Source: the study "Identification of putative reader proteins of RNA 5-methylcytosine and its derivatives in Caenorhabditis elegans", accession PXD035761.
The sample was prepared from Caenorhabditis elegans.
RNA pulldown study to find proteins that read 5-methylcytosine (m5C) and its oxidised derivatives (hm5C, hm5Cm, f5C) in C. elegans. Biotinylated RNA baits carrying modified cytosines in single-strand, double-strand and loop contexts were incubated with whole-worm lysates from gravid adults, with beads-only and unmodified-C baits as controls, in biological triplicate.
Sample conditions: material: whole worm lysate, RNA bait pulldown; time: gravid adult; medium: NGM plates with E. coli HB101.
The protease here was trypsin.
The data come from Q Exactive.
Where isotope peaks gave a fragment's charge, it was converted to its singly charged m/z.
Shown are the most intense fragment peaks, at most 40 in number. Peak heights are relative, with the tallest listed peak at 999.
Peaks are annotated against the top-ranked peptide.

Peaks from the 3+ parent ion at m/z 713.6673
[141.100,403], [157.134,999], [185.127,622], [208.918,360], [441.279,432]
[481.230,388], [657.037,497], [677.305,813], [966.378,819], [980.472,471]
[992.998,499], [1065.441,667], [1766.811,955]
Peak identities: y6 at 677.305 | y8 +C(cam)E at 966.378 | y9 +V at 1065.441 | b2 +AL at 185.127 | a2 at 157.134
Rank 1: ALQFVC(cam)GNALVC(cam)ESQEDAK [0.60]
Observed mass: 2137.980 Da